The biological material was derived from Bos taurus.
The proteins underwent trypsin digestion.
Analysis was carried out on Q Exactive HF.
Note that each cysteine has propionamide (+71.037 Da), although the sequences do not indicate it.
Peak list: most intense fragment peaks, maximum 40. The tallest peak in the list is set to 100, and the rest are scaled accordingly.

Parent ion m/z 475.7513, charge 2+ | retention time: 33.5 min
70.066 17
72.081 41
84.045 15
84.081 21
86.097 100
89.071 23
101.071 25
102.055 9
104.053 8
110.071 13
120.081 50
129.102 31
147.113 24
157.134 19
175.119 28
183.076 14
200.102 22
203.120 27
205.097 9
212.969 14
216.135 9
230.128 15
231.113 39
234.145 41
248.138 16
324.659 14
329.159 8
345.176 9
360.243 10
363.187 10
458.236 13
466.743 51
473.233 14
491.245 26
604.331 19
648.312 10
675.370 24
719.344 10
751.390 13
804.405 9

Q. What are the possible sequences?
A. QFAIQESK (0.99)

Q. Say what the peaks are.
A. 84.045 Imm-E-H2O, 84.081 Imm-K-NH3, 86.097 Imm-L/I, 101.071 a1, 102.055 Imm-E, 120.081 Imm-F, 129.102 y1-H2O, 147.113 y1, 216.135 y2-H2O, 234.145 y2, 248.138 a2, 329.159 b3-H2O, 345.176 y3-H2O, 363.187 y3, 466.743 precursor-H2O++, 473.233 y4-H2O, 491.245 y4, 604.331 y5, 675.370 y6

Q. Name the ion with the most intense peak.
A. m/z 86.097 is due to Imm-L/I, that is, the immonium ion of leucine or isoleucine.

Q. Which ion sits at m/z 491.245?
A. The ion y4 accounts for m/z 491.245: the last 4 residues (QESK), charge 1+.

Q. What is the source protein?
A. Cyclic GMP-AMP phosphodiesterase SMPDL3A (SMPDL3A, Q3ZC91), residues 391 to 398.